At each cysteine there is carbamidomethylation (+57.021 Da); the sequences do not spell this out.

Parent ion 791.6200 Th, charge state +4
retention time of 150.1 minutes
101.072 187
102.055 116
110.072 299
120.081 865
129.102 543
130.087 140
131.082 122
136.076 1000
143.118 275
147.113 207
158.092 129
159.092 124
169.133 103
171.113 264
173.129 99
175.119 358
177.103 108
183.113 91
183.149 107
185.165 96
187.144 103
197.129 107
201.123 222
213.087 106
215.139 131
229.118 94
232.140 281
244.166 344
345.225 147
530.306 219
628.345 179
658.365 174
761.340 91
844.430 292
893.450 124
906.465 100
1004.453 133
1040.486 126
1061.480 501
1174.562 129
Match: VASGNDHLVM[Oxidation]LTADGDLYTLGCGEQGQLGR (confidence 0.90)
Modified residues: oxidation on M10
Chemical formula: C131H211N39O48S2
Monoisotopic mass: 3162.4710 Da
Precursor mass error: -6.4 ppm
Matched intensity: 61%
From protein: Regulator of chromosome condensation (RCC1, P18754)
Precursor neutral mass: 3162.451 Da
Residues whose order the peaks leave open: V1-A2, S3-V9, L11-T19, G23-E24, G26-Q27
Peak annotations:
101.072	immonium Q
102.055	immonium E
110.072	immonium H
136.076	immonium Y
143.118	a2
158.092	y1-17
171.113	b2
175.119	y1
187.144	int. LT-28
197.129	int. LT-18
201.123	int. DL-28
215.139	int. LT
229.118	int. DL
232.140	y2
345.225	y3
530.306	y5
658.365	y6
844.430	y8
893.450	b9
1004.453	y9
1040.486	b10
1061.480	y10
1174.562	y11

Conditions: This sample is of Homo sapiens origin. Sample conditions: material: peripheral blood mononuclear cells; treatment: untreated control; extract: nuclear proteins; method: Q Exactive LC-MS/MS. The protease here was trypsin. MS2 fragmentation method: HCD.